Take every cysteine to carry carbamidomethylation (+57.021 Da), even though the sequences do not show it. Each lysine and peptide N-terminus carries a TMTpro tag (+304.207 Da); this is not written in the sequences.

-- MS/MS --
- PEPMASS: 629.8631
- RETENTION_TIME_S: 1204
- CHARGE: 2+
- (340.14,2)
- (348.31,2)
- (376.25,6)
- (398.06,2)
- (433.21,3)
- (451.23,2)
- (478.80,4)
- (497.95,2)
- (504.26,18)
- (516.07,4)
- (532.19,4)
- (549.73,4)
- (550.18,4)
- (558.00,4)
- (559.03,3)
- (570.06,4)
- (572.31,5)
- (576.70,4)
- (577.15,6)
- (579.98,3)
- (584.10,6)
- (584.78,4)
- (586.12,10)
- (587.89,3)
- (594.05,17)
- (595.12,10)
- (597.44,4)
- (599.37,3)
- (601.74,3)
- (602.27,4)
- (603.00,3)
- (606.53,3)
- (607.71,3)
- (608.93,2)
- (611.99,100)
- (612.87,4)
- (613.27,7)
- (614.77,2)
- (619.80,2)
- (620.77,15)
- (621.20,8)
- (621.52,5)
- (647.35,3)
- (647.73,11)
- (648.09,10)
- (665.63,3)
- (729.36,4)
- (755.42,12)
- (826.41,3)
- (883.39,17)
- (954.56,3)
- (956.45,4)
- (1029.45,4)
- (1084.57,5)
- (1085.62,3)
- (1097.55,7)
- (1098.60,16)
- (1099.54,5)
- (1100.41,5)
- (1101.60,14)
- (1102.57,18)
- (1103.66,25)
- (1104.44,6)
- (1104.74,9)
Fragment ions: a1 348.31, b1 376.25, b2 433.21, b3 504.26, p-H2O++ 620.77, b5 729.36, y6 755.42, y8 883.39, b7 956.45, b8 1084.57, b8 isotope 1085.62
Match: AGAPQNLQR
Probability correct: 0.99
Modified residues: only the fixed ones | Precursor error: +0.2 ppm | Explained intensity: 18% | Measured neutral mass: 1257.712 Da

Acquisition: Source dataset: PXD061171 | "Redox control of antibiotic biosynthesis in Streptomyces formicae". Sample origin: Streptomyces formicae. Conditions of this sample: material: whole-cell biomass; medium: SFM agar; time: 5 days growth. Proteolytic enzyme: trypsin. Acquired on Orbitrap Eclipse with CID. Fragments were measured at unit resolution, so match them within 0.5 m/z.